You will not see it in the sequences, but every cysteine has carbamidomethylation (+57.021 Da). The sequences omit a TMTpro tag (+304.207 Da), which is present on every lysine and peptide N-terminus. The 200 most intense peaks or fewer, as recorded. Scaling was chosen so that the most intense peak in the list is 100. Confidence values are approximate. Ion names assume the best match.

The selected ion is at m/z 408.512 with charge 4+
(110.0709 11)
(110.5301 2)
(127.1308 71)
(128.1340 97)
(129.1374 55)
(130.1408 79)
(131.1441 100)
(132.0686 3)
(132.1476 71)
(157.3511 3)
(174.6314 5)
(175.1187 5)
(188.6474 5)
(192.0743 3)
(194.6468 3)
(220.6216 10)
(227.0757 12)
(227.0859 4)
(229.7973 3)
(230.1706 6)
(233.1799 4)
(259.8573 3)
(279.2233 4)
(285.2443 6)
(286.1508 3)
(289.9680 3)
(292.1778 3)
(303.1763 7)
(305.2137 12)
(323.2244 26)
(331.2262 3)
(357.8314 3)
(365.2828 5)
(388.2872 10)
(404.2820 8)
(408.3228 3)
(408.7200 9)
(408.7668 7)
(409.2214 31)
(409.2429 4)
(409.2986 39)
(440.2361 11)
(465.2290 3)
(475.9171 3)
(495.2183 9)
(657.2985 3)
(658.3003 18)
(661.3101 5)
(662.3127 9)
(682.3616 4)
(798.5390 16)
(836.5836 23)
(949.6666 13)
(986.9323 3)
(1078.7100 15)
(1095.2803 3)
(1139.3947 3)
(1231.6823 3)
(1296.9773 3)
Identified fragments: 175.1187 is y1+ +R; 303.1763 is y2+ +Q; 440.2361 is y3+ +H; 220.6216 is y3++; 682.3616 is y5+ +EI; 404.2820 is b1+ +V; 836.5836 is b2+ +K; 949.6666 is b3+ +I; 1078.7100 is b4+ +E; 286.1508 is y2-NH3+; 110.0709 is imm H; 305.2137 is whole tag; 127.1308 is tag reporter; 128.1340 is tag reporter; 129.1374 is tag reporter; 130.1408 is tag reporter; 131.1441 is tag reporter; 132.1476 is tag reporter
Suggested sequence: VKIEIHQR (99%)
Chemical formula: C61[13C]14H129N17[15N]4O18
Calculated mass: 1630.0176 Da
Intensity explained: 67%
Bond coverage: 7 of 7
Residues whose order the peaks leave open: none

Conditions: Digestion of the proteins employed trypsin. Data acquired on Orbitrap Exploris 480. Note that fragments of known charge are reported as if singly charged.